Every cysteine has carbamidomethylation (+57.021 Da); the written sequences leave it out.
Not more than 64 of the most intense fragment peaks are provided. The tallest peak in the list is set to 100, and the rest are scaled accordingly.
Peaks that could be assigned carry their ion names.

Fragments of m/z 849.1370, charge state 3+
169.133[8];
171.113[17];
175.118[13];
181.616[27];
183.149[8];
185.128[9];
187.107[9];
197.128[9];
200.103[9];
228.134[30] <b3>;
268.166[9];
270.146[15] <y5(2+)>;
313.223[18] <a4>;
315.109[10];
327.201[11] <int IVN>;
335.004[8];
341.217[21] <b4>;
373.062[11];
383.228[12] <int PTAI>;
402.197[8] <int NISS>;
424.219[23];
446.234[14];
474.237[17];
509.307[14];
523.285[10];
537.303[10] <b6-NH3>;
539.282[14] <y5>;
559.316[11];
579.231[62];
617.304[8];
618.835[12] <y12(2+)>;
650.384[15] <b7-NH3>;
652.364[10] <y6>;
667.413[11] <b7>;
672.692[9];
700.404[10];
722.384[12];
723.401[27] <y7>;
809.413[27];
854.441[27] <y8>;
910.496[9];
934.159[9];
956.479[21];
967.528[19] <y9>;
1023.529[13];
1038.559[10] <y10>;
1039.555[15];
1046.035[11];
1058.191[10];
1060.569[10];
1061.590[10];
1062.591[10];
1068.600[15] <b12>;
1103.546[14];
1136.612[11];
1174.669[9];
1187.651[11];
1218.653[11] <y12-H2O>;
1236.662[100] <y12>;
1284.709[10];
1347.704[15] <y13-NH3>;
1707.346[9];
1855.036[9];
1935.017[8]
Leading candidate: GGLIVNISSVAGLQPTAIMAIYSAAK, probability 0.90
Formula: C114H193N29O34S | Theoretical neutral mass: 2544.3985 Da | Precursor mass error: -3.7 ppm | Intensity explained: 42% | Bonds covered: 11 of 25 | From protein: Fat body protein 2 (Dmel\CG4842, Q9VV47) | Residues: 129-154 | Species: Drosophila melanogaster | Order not fixed by the main ion series: G1-L3, V5-I7, S8-G12, L13-Q14, P15-T16, Y22-K26

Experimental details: Source species: Drosophila melanogaster. Sample details: material: ovary; extract: streptavidin-enriched biotinylated peptides. Digestion: trypsin. MS2 spectra: HCD, acquired on Orbitrap Eclipse.